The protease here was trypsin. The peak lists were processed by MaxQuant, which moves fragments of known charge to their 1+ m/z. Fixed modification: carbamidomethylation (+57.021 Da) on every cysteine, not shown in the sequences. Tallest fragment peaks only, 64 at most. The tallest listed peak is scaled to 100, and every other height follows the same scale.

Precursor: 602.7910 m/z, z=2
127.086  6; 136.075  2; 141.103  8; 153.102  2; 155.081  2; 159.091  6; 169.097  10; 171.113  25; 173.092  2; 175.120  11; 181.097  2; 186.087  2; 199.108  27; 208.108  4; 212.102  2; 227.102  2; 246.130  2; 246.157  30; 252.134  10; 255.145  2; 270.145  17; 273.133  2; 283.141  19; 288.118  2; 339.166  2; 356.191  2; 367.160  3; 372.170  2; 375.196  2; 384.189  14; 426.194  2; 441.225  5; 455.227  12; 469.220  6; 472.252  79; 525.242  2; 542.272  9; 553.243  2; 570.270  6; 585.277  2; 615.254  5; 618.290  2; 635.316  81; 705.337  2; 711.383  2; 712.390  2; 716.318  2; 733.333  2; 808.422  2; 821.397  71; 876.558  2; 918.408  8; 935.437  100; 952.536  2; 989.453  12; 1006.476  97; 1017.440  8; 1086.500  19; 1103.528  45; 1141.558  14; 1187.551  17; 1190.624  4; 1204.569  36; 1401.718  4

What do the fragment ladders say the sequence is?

The precursor at m/z 602.7910 with charge 2+ has a neutral mass of 1203.567 Da.

The y-ion series, read from the C-terminus, with a start of 19.018 (water plus a proton):
y1 175.120: +156.102 = R
y2 246.157: +71.037 = A
y3 375.196: +129.039 = E
y4 472.252: +97.056 = P
y5 635.316: +163.064 = Y
y6 821.397: +186.081 = W
y7 935.437: +114.040 = N
y8 1006.476: +71.039 = A
y9 1103.528: +97.052 = P
What is left from the last y ion to MH+: 101.05 = T

Series: b; read from: N-terminus; start: a proton (1.007):
b2 199.108: +198.101 = a gap that may be P + T (this step gives no order)
b3 270.145: +71.037 = A
b4 384.189: +114.044 = N
b5 570.270: +186.081 = W
b6 733.333: +163.063 = Y

TPANWYPEAR is the matched peptide, and its calculated mass is 1203.567 Da.

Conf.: secure
Ion assignments: y1 at 175.120 | y2 at 246.157 | y3 at 375.196 | y4 at 472.252 | y5 at 635.316 | y6 at 821.397 | y7 at 935.437 | y8 at 1006.476 | y9 at 1103.528 | b2 at 199.108 | b3 at 270.145 | b4 at 384.189 | b5 at 570.270 | b6 at 733.333 | y4-NH3 at 455.227 | y5-NH3 at 618.290 | y7-NH3 at 918.408 | y8-NH3 at 989.453 | y9-NH3 at 1086.500 | b2-H2O at 181.097 | b3-H2O at 252.134 | b4-NH3 at 367.160 | b5-NH3 at 553.243 | a2 at 171.113 | a4 at 356.191 | a5 at 542.272 | a6 at 705.337 | p at 1204.569 | internal PA-CO at 141.103 | internal PA at 169.097 | internal AN at 186.087 | internal PE at 227.102 | internal PAN at 283.141 | internal ANW at 372.170 | internal PANW at 469.220 | immonium Y at 136.075 | immonium W at 159.091